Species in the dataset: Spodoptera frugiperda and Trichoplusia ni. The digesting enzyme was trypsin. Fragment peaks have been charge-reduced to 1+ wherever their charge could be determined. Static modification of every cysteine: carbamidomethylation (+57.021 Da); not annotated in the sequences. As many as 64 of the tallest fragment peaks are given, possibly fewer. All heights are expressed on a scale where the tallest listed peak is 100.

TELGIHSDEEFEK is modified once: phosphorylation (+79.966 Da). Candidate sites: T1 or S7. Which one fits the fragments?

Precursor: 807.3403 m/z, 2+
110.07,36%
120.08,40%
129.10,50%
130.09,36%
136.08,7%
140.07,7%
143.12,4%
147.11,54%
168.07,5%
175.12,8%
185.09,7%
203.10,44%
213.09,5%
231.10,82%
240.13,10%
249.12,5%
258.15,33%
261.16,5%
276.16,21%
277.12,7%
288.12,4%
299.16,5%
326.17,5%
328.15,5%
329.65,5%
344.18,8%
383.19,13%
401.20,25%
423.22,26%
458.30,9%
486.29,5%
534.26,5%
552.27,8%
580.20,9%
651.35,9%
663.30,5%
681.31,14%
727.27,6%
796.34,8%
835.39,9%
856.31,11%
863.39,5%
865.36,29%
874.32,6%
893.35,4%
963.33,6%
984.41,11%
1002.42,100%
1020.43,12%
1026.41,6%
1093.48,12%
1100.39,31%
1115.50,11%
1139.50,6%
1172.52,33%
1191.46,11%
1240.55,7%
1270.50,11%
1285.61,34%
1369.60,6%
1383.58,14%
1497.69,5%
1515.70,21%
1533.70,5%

For b2 at 231.10, b4 at 401.20 and y8 at 1100.39, S7 gives a match and placement on T1 gives none. S7 carries the modification: TELGIHS[Phospho]DEEFEK.

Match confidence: high
Matched peaks: 110.07 -> immonium H, 120.08 -> immonium F, 129.10 -> y1-H2O, 130.09 -> y1-NH3, 147.11 -> y1, 203.10 -> a2, 213.09 -> b2-H2O, 231.10 -> b2, 249.12 -> EF-CO internal, 258.15 -> y2-H2O, 276.16 -> y2, 277.12 -> EF internal, 326.17 -> b6²⁺, 344.18 -> b3, 383.19 -> b4-H2O, 401.20 -> b4, 423.22 -> y3, 534.26 -> y4-H2O, 552.27 -> y4, 651.35 -> b6, 663.30 -> y5-H2O, 681.31 -> y5, 796.34 -> y6, 835.39 -> b8-H3PO4, 865.36 -> y7-H3PO4, 963.33 -> y7, 1002.42 -> y8-H3PO4, 1093.48 -> b10-H3PO4, 1100.39 -> y8, 1115.50 -> y9-H3PO4, 1172.52 -> y10-H3PO4, 1191.46 -> b10, 1240.55 -> b11-H3PO4, 1270.50 -> y10, 1285.61 -> y11-H3PO4, 1369.60 -> b12-H3PO4, 1383.58 -> y11